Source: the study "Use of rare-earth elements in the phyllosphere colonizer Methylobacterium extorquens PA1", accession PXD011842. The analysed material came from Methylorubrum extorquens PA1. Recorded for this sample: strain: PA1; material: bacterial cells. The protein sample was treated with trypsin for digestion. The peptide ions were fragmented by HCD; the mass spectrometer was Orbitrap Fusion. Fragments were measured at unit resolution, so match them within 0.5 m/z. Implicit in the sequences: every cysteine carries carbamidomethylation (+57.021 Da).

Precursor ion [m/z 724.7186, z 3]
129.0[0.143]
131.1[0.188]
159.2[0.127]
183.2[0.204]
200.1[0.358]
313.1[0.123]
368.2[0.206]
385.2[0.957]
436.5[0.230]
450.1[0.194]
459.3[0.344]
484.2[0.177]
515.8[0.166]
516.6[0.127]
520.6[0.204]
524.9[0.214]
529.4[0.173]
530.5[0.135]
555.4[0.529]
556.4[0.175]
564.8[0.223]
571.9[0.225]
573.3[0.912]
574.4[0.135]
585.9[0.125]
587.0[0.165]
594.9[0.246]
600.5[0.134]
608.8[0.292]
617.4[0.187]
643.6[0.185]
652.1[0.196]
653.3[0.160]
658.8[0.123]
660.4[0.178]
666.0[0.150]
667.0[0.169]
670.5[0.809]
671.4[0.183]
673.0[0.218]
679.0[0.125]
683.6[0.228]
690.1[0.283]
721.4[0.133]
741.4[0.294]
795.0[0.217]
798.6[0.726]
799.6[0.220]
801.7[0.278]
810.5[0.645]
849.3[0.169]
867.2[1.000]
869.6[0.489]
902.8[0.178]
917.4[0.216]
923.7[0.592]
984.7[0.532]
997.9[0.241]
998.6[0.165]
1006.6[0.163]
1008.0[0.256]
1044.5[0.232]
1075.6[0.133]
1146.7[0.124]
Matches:
1. SAPLSQHGPSLLDAGADAVPIR - 99%
Modified residues: none; Calculated monoisotopic mass: 2171.1335 Da; Precursor mass error: +0.2 ppm; Matched intensity: 45%; Backbone bonds with an ion: 13 of 21; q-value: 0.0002; Neutral mass: 2171.134 Da; Order not shown by the fragments: S1-A2, P3-L4, G8-L11, A18-V19, P20-R22
Labelled peaks: a2 (131.1), b2 (159.2), y3 (385.2), b11-H2O(2+) (529.4), y5 (555.4), y5 isotope (556.4), y17(3+) (573.3), b12-H2O(2+) (585.9), b12(2+) (594.9), b13-H2O(2+) (643.6), y6 (670.5), y6 isotope (671.4), b14-H2O(2+) (679.0), b7 (721.4), y7 (741.4), y16(2+) (795.0), y8 (798.6), y8 isotope (799.6), y9 (869.6), y18(2+) (902.8), y10 (984.7), y20(2+) (1008.0), b11 (1075.6)